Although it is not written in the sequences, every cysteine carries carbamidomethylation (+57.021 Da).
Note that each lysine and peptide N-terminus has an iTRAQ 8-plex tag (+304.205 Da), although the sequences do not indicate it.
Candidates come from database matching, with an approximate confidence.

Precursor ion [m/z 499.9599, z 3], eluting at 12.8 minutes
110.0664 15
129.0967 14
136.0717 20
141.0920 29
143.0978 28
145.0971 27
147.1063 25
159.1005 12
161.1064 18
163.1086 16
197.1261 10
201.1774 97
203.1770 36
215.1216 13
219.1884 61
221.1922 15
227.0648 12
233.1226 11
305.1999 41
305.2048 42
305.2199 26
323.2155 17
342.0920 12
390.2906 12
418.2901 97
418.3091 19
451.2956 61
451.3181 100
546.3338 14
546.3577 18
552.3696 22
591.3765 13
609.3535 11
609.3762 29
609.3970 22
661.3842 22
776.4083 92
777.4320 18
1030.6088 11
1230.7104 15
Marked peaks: 451.3181 is y1 +K, 552.3696 is y2 +T, 609.3970 is y3 +G, 305.1999 is y3++, 418.2901 is b1 +L, 546.3577 is b2 +Q, 661.3842 is b3 +D, 776.4083 is b4 +D, 591.3765 is y3-H2O
What it could be: {"LQDDLGTK": "99%"}
Mods: only the fixed ones; Formula: C51[13C]14H112N16[15N]2O21; Precursor mass error: -5.4 ppm; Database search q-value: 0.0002; Species: Arachis hypogaea; Order taken from the database: none

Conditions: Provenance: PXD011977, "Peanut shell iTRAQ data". Sample species: Arachis hypogaea. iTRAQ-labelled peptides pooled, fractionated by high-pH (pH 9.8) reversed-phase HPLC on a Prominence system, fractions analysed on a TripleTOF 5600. The sample: run type: fraction series; material: shell; extract: high-pH reversed-phase peptide fraction; itraq channels: mixed treatment conditions. The peptides come from proteins digested with trypsin. The instrument used was TripleTOF 5600.